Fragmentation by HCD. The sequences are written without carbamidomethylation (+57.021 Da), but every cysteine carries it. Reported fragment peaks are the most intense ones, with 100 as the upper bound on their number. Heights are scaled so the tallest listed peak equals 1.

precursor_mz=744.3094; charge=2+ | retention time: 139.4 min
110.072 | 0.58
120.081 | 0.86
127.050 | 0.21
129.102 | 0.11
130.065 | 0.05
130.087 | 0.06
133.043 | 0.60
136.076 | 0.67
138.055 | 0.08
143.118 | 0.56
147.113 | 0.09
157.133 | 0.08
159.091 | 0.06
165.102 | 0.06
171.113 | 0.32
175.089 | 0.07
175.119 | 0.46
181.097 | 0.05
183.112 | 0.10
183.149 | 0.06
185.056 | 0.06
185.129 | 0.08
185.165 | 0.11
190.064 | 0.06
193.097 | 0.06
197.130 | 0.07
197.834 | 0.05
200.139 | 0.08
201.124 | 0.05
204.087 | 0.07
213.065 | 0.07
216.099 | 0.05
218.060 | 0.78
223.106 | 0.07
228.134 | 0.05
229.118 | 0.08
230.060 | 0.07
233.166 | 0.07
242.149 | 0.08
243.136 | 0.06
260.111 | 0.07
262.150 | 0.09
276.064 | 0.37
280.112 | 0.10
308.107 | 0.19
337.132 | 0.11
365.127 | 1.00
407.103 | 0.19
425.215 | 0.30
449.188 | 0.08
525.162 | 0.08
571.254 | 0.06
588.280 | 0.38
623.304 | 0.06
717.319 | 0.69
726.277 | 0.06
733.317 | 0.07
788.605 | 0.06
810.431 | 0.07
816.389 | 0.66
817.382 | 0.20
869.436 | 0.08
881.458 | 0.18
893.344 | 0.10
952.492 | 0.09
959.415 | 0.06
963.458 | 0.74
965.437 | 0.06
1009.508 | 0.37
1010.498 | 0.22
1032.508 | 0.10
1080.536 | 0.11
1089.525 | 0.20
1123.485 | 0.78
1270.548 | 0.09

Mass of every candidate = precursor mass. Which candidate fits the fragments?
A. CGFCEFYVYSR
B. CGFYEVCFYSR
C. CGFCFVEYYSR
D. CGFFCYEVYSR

Choice C, CGFCFVEYYSR.

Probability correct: 99%
Explained peaks:
365.127 → b3+
120.081 → imm F
218.060 → b2+
1123.485 → y8+
963.458 → y7+
717.319 → y5+
136.076 → imm Y
816.389 → y6+
133.043 → a1+
175.119 → y1+
588.280 → y4+
425.215 → y3+
308.107 → internal FC
337.132 → a3+
280.112 → internal FC-CO
1270.548 → y9+
262.150 → y2+
229.118 → internal VE
525.162 → b4+
190.064 → a2+
571.254 → y4-NH3+
201.124 → internal VE-CO